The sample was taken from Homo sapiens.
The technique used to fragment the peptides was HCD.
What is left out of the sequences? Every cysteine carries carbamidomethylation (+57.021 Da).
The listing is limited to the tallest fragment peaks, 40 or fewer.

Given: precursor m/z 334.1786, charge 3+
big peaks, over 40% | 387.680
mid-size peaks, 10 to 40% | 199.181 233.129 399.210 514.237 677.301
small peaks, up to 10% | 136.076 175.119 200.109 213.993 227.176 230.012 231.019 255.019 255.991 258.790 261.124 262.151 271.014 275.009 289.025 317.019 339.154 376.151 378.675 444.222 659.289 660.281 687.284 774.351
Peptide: ILPYDHSR
Confidence: 0.99
Could also be: nothing close
Theoretical neutral mass: 999.5138 Da
Fragment matches:
  136.076 Imm-Y
  175.119 y1
  199.181 a2
  200.109 y3²⁺
  227.176 b2
  233.129 int. PY-CO
  258.790 y6³⁺
  261.124 int. PY
  262.151 y2
  339.154 y5²⁺
  376.151 int. PYD
  378.675 y6-H2O²⁺
  387.680 y6²⁺
  399.210 y3
  444.222 y7²⁺
  514.237 y4
  659.289 y5-H2O
  677.301 y5
  774.351 y6